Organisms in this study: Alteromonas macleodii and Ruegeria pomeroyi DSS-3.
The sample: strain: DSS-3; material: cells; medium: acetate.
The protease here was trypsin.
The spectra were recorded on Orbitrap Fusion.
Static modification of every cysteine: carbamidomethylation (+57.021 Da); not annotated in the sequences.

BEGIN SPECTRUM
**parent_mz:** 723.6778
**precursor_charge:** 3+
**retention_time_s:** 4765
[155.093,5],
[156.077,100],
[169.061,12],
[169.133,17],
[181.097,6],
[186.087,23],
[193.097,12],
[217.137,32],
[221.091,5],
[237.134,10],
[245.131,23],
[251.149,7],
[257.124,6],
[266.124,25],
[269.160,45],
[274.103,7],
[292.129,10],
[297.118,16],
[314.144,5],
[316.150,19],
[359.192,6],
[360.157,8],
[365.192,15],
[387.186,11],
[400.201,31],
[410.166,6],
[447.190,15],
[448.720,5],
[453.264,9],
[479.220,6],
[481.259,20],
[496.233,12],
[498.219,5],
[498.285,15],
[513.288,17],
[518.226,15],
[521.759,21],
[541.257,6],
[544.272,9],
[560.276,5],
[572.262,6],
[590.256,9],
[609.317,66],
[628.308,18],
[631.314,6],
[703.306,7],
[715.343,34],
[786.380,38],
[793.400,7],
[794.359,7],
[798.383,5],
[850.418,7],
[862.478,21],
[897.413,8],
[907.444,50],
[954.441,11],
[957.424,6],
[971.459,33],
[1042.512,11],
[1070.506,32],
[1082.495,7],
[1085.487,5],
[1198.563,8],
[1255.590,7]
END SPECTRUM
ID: IMVHQPSGGYQGQASDIMIH
Confidence: confident, 99%
Modifications: none
Theoretical neutral mass: 2168.0143 Da
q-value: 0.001
Species: Ruegeria pomeroyi
Measured neutral mass: 2168.012 Da
Specificity: one end was not made by the enzyme
Order taken from the database: I1-M2, V3-H4, P6-S7
Annotation: y1 = 156.077; b5 = 609.317; b9 = 907.444; y2 = 269.160; y7 = 786.380; y6 = 715.343; y9 = 971.459; b10 = 1070.506; a2 = 217.137; y3 = 400.201; int HQ = 266.124; int QG = 186.087; b2 = 245.131; b4 = 481.259; int SDI = 316.150; y5 = 628.308; y4 = 513.288; int VHQ = 365.192; int SDIM = 447.190; int MVHQ = 496.233; int GY-CO = 193.097; int ASDI = 387.186; y9-NH3 = 954.441; a10 = 1042.512; int YQ = 292.129; int VH = 237.134; int PSGGYQ = 590.256; a4 = 453.264; int DIM = 360.157; y8-NH3 = 897.413; b11 = 1198.563; b8 = 850.418; y10-NH3 = 1082.495; b12 = 1255.590; int ASD = 274.103; y2-H2O = 251.149; b7 = 793.400; y10-H2O++ = 541.257; int GQA = 257.124; int GY = 221.091; int QGQ = 314.144; y8-H2O++ = 448.720